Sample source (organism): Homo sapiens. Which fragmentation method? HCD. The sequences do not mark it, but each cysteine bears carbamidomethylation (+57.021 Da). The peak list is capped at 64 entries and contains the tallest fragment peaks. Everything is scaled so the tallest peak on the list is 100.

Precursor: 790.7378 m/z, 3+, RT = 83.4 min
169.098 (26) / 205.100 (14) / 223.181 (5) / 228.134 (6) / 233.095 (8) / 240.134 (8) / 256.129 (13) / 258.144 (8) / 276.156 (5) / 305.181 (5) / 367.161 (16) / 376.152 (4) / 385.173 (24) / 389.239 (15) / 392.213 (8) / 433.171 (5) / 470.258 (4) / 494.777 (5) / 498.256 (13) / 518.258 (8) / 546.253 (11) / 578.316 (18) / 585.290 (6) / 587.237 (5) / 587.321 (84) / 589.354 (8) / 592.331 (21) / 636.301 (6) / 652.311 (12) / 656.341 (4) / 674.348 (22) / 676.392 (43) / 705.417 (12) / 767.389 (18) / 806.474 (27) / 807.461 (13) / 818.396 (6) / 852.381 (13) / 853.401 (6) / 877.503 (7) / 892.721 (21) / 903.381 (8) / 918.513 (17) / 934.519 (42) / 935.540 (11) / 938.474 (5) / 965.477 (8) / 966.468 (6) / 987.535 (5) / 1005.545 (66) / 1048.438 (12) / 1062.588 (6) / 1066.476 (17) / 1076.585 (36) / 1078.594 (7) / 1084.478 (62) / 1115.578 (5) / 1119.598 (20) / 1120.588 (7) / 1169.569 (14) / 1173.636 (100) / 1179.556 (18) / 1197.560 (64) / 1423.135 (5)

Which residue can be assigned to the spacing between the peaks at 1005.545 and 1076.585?
A gap of 71.040 fits alanine (A), residue mass 71.037.

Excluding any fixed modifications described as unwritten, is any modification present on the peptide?
Negative.

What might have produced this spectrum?
MTFGSKPYDGIPASEISSILEK
Posterior probability: 0.99

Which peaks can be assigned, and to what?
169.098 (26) int. PA / 205.100 (14) a(2) / 223.181 (5) none / 228.134 (6) none / 233.095 (8) b(2) / 240.134 (8) none / 256.129 (13) int. PAS / 258.144 (8) y(2)-H2O / 276.156 (5) y(2) / 305.181 (5) none / 367.161 (16) none / 376.152 (4) int. PYD / 385.173 (24) int. PASE / 389.239 (15) y(3) / 392.213 (8) none / 433.171 (5) int. PYDG / 470.258 (4) none / 494.777 (5) none / 498.256 (13) int. PASEI / 518.258 (8) none / 546.253 (11) int. PYDGI / 578.316 (18) y(11)-H2O(2+) / 585.290 (6) int. PASEIS / 587.237 (5) none / 587.321 (84) y(11)(2+) / 589.354 (8) y(5) / 592.331 (21) none / 636.301 (6) none / 652.311 (12) b(6) / 656.341 (4) none / 674.348 (22) none / 676.392 (43) y(6) / 705.417 (12) none / 767.389 (18) none / 806.474 (27) none / 807.461 (13) none / 818.396 (6) none / 852.381 (13) none / 853.401 (6) none / 877.503 (7) none / 892.721 (21) none / 903.381 (8) none / 918.513 (17) y(8) / 934.519 (42) none / 935.540 (11) none / 938.474 (5) none / 965.477 (8) none / 966.468 (6) none / 987.535 (5) y(9)-H2O / 1005.545 (66) y(9) / 1048.438 (12) none / 1062.588 (6) none / 1066.476 (17) none / 1076.585 (36) y(10) / 1078.594 (7) none / 1084.478 (62) b(10) / 1115.578 (5) none / 1119.598 (20) none / 1120.588 (7) none / 1169.569 (14) a(11) / 1173.636 (100) y(11) / 1179.556 (18) b(11)-H2O / 1197.560 (64) b(11) / 1423.135 (5) none

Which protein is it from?
Epidermal growth factor receptor (EGFR, P00533), residues 908 to 929.

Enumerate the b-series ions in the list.
b2, b6, b10 and b11.

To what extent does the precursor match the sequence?
Computed m/z 790.7348, giving +3.8 ppm error.